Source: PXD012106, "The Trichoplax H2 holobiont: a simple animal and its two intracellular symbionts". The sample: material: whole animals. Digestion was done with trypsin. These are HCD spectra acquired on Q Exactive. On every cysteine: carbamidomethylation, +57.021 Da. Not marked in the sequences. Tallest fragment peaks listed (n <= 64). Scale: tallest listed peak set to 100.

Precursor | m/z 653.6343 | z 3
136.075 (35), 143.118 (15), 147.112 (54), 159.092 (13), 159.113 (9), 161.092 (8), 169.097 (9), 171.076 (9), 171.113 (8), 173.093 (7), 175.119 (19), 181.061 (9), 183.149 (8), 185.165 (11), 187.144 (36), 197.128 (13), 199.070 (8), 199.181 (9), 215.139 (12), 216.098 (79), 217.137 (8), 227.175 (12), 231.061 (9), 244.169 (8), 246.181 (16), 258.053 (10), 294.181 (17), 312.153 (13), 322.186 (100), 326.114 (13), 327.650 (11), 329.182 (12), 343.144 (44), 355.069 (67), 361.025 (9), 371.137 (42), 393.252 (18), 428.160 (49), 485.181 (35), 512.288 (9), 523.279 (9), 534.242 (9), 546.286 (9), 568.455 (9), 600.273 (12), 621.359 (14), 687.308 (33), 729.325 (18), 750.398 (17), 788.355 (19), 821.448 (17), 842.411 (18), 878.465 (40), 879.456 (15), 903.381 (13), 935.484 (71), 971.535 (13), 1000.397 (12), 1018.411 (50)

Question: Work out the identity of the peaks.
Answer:
175.119,y1
322.186,y2
600.273,y4
687.308,y5
788.355,y6
903.381,y7
1018.411,y8
729.325,b7
842.411,b8
1000.397,y8-H2O
312.153,internal PVD
136.075,immonium Y

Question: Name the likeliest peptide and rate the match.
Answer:
* CPVDISGLVDDTSYDFR - 0.99